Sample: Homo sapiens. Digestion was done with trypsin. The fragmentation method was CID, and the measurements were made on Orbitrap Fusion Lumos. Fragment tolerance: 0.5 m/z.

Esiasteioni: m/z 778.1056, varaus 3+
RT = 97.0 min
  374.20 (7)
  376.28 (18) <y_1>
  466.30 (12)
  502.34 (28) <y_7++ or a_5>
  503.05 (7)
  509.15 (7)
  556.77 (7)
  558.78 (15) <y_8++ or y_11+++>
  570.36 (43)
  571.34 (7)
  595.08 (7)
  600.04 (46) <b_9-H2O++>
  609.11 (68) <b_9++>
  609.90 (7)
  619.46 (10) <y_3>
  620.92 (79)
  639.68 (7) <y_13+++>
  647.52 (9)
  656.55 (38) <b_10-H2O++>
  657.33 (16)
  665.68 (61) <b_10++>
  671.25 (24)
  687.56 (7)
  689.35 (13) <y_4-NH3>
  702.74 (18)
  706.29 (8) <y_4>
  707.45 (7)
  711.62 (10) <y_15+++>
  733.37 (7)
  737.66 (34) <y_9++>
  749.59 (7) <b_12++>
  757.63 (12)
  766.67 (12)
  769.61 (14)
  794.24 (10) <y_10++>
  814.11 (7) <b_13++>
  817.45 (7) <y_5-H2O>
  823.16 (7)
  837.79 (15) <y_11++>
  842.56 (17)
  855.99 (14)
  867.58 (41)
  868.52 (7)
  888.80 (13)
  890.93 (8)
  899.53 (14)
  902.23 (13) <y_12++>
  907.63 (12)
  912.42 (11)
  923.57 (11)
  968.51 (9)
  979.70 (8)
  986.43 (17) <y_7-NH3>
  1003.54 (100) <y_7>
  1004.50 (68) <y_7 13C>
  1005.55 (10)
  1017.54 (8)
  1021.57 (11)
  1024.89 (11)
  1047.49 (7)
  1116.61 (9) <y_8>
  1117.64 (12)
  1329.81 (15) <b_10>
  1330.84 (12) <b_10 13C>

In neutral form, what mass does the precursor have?
Mass (neutral) 2331.295 Da, computed as (m/z − 1.00728) × 3.

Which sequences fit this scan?
SLSELESLK[+229.1629]LPAESNEK[+229.1629]
Match probability: 0.99

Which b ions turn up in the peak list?
b9, b10, b12 and b13.

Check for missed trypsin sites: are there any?
1, on the C-terminal side of K9.

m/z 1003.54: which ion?
The signal at m/z 1003.54 corresponds to y_7, namely the last 7 residues (PAESNEK), charge 1+.